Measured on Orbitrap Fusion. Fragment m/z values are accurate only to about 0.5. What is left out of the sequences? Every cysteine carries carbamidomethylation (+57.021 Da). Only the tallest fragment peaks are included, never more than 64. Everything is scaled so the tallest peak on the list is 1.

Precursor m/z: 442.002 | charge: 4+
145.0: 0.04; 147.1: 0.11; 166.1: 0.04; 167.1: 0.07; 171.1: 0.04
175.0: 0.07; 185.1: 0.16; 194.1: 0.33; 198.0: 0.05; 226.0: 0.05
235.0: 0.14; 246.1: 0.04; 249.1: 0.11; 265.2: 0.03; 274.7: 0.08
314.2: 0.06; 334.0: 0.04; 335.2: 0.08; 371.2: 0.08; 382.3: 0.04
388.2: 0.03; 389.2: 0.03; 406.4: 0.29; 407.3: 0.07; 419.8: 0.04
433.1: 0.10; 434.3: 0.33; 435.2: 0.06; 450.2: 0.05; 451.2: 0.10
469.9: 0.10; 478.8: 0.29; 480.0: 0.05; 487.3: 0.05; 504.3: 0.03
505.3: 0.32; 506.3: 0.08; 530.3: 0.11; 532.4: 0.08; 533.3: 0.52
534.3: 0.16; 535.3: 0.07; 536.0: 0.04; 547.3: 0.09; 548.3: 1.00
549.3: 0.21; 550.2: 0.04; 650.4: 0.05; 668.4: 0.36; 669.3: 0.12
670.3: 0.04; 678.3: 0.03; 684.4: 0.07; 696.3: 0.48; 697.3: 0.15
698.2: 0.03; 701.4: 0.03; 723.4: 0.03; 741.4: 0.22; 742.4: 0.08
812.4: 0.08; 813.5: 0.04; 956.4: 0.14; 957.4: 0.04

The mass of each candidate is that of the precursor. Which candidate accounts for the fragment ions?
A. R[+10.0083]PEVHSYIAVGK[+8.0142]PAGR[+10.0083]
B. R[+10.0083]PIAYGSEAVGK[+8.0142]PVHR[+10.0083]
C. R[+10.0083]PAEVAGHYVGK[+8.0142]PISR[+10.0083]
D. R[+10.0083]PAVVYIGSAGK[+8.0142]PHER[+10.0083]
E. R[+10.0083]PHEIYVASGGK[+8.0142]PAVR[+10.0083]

D, peptide R[+10.0083]PAVVYIGSAGK[+8.0142]PHER[+10.0083]. Matched ions (b and y): 7 for A, 5 for B, 6 for C, 19 for D and 8 for E.

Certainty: 99%
Annotation: 167.1 y1-18, 185.1 y1, 246.1 b2-18, 274.7 y4^2, 314.2 y2, 335.2 b3, 371.2 y6^2, 434.3 b4, 435.2 b4 iso1, 450.2 y8^2, 451.2 y3, 469.9 y9-18^2, 478.8 y9^2, 505.3 a5, 530.3 y4-18, 532.4 b11-18^2, 533.3 b5, 534.3 b5 iso1, 548.3 y4, 549.3 y4 iso1, 668.4 a6, 678.3 b6-18, 684.4 y5, 696.3 b6, 697.3 b6 iso1, 723.4 y6-18, 741.4 y6, 742.4 y6 iso1, 812.4 y7, 813.5 y7 iso1, 956.4 y9, 957.4 y9 iso1